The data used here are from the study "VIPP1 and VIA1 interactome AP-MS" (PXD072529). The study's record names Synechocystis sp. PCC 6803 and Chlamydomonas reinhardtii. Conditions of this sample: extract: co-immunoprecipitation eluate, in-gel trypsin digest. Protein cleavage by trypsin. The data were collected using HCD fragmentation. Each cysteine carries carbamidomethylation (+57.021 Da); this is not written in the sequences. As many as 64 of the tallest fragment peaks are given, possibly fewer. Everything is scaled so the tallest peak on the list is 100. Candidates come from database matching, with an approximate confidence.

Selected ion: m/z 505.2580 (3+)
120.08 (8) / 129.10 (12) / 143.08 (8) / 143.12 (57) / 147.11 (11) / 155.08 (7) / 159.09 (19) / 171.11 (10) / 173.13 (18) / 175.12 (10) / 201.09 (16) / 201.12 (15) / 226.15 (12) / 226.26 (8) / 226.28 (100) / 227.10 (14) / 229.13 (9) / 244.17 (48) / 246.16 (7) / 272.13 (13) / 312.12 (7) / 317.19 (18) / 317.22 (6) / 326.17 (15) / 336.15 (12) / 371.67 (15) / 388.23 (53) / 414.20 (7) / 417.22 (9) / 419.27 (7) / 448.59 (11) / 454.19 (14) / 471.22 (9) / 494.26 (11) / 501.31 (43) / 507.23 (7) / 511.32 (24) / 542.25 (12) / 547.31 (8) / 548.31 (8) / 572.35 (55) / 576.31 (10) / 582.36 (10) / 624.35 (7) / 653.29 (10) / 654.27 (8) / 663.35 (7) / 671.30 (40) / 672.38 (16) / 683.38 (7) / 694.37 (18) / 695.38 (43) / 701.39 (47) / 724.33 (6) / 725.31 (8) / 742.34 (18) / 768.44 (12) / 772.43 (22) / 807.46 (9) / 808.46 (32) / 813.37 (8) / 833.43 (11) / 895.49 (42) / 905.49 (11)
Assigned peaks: 572.35 -> y6, 388.23 -> y4, 701.39 -> y7, 501.31 -> y5, 671.30 -> b7, 772.43 -> y8, 742.34 -> b8, 317.19 -> y3, 454.19 -> b5-NH3, 272.13 -> EAA internal, 542.25 -> b6, 653.29 -> b7-H2O, 175.12 -> y1, 229.13 -> y2-NH3, 471.22 -> b5, 654.27 -> b7-NH3, 725.31 -> b8-NH3, 813.37 -> b9, 246.16 -> y2, 312.12 -> b3-NH3, 683.38 -> y7-H2O, 724.33 -> b8-H2O
Best candidate: QEAAAAEAAEALAAAR
Estimated probability: 99%
Other possibilities: n/a
Modified residues: none | Monoisotopic mass: 1512.7532 Da | Intensity explained: 37% | Protein match: Uncharacterized protein (CHLRE_18g749797v5, A0A2K3CNK3)